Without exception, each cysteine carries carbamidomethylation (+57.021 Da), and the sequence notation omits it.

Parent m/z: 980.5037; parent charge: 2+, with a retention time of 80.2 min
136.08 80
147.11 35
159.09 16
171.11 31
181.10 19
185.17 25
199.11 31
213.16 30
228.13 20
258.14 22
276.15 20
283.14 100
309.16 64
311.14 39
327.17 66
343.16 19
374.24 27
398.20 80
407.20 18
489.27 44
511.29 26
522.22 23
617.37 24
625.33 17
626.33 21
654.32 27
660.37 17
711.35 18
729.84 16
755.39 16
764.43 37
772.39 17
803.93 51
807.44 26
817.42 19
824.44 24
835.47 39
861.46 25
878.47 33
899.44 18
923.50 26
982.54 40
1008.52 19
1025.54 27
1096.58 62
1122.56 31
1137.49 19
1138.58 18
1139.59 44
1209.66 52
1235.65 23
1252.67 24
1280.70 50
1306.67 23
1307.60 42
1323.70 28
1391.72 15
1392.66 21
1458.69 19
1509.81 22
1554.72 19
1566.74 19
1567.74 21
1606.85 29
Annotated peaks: nothing assigned
Potential peptides: not identified

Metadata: This one is from Dreissena polymorpha. Proteogenomic study of zebra mussel hemolymph combining RNA-seq-derived protein databases with shotgun proteomics to discover immune proteins in hemocytes and plasma. Four hemolymph-derived protein samples were analysed. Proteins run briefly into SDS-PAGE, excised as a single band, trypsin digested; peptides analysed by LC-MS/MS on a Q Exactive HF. Protease used: trypsin.